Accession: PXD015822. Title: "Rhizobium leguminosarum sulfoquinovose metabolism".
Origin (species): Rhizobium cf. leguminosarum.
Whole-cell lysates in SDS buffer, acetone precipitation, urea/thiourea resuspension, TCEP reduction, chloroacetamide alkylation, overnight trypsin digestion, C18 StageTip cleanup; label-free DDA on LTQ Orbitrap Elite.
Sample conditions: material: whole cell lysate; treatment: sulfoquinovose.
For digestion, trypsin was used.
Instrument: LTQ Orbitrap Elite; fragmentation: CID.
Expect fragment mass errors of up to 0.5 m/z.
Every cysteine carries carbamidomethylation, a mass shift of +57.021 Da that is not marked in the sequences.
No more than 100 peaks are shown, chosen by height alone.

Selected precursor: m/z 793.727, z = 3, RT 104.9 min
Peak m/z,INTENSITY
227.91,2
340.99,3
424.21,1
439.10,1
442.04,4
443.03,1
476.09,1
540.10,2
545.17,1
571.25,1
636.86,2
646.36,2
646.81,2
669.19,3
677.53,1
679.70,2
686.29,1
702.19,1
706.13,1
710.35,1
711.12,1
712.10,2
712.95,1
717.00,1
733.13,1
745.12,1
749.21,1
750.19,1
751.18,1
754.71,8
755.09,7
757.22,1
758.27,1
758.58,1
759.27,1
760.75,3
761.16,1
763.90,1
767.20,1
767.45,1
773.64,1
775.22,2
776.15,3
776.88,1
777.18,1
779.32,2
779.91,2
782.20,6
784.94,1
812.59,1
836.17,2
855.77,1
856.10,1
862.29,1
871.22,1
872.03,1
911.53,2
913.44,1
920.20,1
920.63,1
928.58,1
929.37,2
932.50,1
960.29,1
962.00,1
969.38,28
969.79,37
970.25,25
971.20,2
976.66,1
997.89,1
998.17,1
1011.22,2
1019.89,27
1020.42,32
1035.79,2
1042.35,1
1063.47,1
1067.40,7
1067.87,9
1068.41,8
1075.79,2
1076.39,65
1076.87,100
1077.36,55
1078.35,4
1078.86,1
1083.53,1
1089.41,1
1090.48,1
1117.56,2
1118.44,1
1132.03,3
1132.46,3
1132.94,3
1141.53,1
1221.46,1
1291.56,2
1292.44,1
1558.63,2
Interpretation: VQLTPVAIHEAMCFIETEYK
Probability correct: 0.99
Calculated mass: 2378.1650 Da
Intensity explained: 37%
Bonds covered: 8 of 19
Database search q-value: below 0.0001
Observed mass: 2378.159 Da
Residues whose order the peaks leave open: P5-A7, I8-F14, T17-K20
Ions assigned:
mz,ion
540.10,y4
669.19,y5 +E
782.20,y6 +I
836.17,y13^2
969.79,y16^2 +PVA
1020.42,y17^2 +T
1076.87,y18^2 +L
760.75,y19^3 +Q
227.91,b2 +VQ
340.99,b3 +L
442.04,b4 +T
1067.40,y18-18^2
443.03,b4+i